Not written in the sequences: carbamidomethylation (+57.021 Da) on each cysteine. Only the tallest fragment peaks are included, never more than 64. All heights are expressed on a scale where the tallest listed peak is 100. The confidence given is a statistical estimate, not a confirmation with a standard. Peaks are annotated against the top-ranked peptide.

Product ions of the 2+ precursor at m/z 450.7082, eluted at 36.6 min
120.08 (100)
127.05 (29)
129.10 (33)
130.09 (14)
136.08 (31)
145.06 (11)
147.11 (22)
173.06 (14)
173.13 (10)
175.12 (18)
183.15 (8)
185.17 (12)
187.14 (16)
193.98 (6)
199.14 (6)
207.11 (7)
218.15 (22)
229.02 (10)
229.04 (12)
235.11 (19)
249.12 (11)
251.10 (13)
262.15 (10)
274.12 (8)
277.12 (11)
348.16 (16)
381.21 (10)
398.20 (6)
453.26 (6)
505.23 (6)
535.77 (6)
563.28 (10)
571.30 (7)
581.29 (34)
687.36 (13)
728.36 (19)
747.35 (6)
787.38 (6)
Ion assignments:
Imm-F 120.08
y1-H2O 129.10
y1-NH3 130.09
Imm-Y 136.08
a2 145.06
y1 147.11
b2 173.06
internal-AY-CO 207.11
y2 218.15
internal-AY 235.11
internal-FE-CO 249.12
internal-FE 277.12
internal-FEA 348.16
y3 381.21
y5-H2O 563.28
y5 581.29
y6 728.36
Candidate peptides: {"GDFEAYAK": "very high, 99%"}
Mods: none; Formula: C41H57N9O14; Calculated mass: 899.4025 Da; Precursor mass error: -0.7 ppm; Intensity explained: 64%; Cleavages seen: 5 of 7; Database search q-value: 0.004; Protein match: Calcium/calmodulin-dependent protein kinase type II subunit beta (CAMK2B, Q13554); Protein's organism: Homo sapiens; Observed mass: 899.402 Da; Order not fixed by the main ion series: G1-D2, E4-A5

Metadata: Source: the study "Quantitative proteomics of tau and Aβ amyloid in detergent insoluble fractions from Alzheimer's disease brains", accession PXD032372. organism=Homo sapiens. The enzyme used for digestion was trypsin. Acquisition: HCD on Orbitrap Eclipse.